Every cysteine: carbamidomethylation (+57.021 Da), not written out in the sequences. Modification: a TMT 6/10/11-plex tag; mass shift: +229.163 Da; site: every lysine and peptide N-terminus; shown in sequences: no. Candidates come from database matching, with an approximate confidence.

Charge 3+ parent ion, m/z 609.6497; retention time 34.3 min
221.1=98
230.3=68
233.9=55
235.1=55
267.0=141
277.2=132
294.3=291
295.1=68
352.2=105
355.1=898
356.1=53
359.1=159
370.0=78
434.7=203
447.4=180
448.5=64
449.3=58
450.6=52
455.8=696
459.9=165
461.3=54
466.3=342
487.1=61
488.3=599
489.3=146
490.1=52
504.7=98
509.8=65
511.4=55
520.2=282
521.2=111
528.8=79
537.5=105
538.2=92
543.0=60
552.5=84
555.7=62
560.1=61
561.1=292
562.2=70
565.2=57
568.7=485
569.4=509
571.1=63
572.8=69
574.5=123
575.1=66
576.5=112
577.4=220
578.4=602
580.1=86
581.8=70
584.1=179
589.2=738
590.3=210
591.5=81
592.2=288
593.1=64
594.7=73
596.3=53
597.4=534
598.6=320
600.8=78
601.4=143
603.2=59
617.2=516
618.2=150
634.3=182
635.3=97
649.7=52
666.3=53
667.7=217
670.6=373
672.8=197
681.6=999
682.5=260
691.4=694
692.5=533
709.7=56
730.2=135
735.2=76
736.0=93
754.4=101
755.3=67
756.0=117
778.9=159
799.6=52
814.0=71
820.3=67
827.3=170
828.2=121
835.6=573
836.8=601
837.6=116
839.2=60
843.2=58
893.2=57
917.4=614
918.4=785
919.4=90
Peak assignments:
mz,ion
466.3,y4
634.3,y6
691.4,y7
820.3,y8
917.4,y9
670.6,y12++
359.1,b1
488.3,b2
617.2,b3
754.4,b4
455.8,b5++
568.7,b7++
597.4,b8++
681.6,b10++
730.2,b11++
352.2,y3-NH3
520.2,y5-NH3
589.2,a3
537.5,y10++ or y5
489.3,b2 M+1
521.2,y5-NH3 M+1
618.2,b3 M+1
635.3,y6 M+1
Candidate: EEEHRPEGPAPPPR
Probability correct: 99%
Theoretical neutral mass: 1825.9274 Da
Precursor mass error: -0.1 ppm
Protein match: Uncharacterized protein (PAPYR_1968, A0ABQ8UVK9)
Species: Paratrimastix pyriformis
Measured neutral mass: 1825.927 Da
Residues whose order the peaks leave open: P9-A10, P12-R14

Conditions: Species of origin: Paratrimastix pyriformis. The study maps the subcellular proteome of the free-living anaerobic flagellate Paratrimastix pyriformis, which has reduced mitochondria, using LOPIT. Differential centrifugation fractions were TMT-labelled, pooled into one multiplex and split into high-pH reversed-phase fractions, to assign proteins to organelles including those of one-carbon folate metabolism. The sample: material: cells; tmt channels: differential centrifugation subcellular fractions (LOPIT). Digested with trypsin. The mass spectrometer used was Orbitrap Fusion, with CID as the fragmentation method. The fragment scans are low resolution (about ±0.5 m/z).